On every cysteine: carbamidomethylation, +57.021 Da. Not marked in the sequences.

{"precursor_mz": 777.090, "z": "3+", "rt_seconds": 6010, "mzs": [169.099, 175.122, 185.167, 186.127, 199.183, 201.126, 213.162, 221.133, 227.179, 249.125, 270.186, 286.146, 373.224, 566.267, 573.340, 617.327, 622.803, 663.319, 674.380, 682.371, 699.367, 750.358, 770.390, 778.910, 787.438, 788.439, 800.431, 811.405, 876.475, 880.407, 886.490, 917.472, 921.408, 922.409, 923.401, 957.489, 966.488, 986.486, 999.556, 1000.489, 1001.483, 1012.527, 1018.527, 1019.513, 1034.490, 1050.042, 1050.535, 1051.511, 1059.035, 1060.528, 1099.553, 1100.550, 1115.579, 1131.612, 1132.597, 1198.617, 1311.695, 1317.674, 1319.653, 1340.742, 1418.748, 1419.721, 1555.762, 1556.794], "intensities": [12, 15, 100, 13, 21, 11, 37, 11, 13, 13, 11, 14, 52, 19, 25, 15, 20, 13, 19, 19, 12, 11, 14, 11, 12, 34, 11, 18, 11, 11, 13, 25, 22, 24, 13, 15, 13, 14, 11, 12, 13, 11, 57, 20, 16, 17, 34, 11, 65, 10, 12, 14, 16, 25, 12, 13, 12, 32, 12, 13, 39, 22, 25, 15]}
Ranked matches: {"VLGEVYLHTWITENTSIPTR": "99%"}
Formula: C106H165N27O32 | Monoisotopic mass: 2328.2114 Da | Explained intensity: 56% | Cleavages seen: 14 of 19 | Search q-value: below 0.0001 | Source protein: General transcription factor 3C polypeptide 4 (GTF3C4, Q9UKN8) | Protein positions: 691-710 | Taxon: Homo sapiens | Measured neutral mass: 2328.248 Da
What each peak is: 175.122 (y1), 185.167 (a2), 201.126 (SI internal), 213.162 (b2), 270.186 (b3), 373.224 (y3), 573.340 (y5), 674.380 (y6), 788.439 (y7), 917.472 (y8), 957.489 (y16-NH3++), 1000.489 (y9-H2O), 1001.483 (y9-NH3), 1012.527 (b9), 1018.527 (y9), 1050.042 (y18-H2O++), 1050.535 (y18-NH3++), 1059.035 (y18++), 1115.579 (y19++), 1131.612 (y10), 1198.617 (b10), 1311.695 (b11), 1317.674 (y11), 1418.748 (y12), 1555.762 (y13)

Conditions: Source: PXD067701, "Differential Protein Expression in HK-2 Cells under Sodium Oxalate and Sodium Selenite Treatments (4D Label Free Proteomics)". The sample originates from Homo sapiens. Sample conditions: strain: HK-2; material: cells. Protein digestion was performed with trypsin. Spectra were recorded on Q Exactive using HCD fragmentation.